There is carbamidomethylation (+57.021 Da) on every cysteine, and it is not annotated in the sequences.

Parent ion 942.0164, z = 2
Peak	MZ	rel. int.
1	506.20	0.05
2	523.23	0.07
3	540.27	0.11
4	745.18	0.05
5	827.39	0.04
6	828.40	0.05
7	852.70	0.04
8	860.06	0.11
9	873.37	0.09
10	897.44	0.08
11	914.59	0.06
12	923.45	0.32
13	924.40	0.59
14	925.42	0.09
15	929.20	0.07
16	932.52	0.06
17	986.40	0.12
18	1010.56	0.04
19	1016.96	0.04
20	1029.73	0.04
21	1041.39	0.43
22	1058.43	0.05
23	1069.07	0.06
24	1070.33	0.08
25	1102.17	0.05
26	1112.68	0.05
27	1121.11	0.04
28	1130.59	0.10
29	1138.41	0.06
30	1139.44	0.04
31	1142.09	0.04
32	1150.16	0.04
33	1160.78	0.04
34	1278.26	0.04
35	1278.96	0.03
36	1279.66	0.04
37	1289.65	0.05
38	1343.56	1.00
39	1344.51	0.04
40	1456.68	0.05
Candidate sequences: {"LANQIPFIIQYFM(+15.99)LR": "90%"}
Mods: oxidation on M13; Elemental formula: C90H139N21O21S; Explained intensity: 37%; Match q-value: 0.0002; Source protein: Interferon-induced GTP-binding protein Mx2 (MX2, P20592); Taxon: Homo sapiens; Residues the ladder does not order: L1-Q4, P6-I8, Y11-R15
Marked peaks:
523.23 b5-NH3
540.27 b5
745.18 y5
873.37 y6
897.44 b8
986.40 y7
1010.56 b9
1343.56 y10
1344.51 y10 iso1
1456.68 y11

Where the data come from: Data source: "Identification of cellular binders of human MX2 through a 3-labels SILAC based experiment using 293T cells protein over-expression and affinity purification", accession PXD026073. Taxon: Homo sapiens. Experimental condition: strain: 293T; material: cell lysate; extract: streptavidin affinity purification. Cleavage enzyme: trypsin. Instrument | LTQ Orbitrap Velos. Fragments were measured at unit resolution, so match them within 0.5 m/z.